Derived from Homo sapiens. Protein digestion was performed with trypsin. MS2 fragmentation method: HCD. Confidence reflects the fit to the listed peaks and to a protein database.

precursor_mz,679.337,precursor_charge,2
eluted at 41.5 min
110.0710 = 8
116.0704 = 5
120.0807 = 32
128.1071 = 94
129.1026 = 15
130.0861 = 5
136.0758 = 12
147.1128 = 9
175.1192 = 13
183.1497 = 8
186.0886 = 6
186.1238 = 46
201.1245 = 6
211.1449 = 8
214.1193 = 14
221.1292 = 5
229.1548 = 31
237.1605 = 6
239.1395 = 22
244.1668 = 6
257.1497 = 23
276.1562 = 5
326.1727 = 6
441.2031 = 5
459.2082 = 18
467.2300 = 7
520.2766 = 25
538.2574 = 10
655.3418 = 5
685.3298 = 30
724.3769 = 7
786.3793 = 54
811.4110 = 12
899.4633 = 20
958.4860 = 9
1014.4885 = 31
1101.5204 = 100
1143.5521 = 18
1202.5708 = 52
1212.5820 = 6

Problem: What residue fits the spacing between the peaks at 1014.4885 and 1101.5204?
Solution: The match is serine (S): gap 87.0319, residue mass 87.0320.

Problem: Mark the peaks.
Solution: 175.1192 -> y1; 467.2300 -> y3; 538.2574 -> y4; 685.3298 -> y5; 786.3793 -> y6; 899.4633 -> y7; 1014.4885 -> y8; 1101.5204 -> y9; 1202.5708 -> y10; 257.1497 -> b2; 459.2082 -> b4; 239.1395 -> b2-H2O; 326.1727 -> b3-H2O; 441.2031 -> b4-H2O; 128.1071 -> a1; 229.1548 -> a2; 120.0807 -> imm F; 136.0758 -> imm Y

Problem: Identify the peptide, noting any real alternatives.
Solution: [Acetyl]-LTSDLTFAYER
Match probability: 99%

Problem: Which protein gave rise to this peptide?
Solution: Beta-hexosaminidase subunit alpha (HEXA, P06865), residues 489 to 499.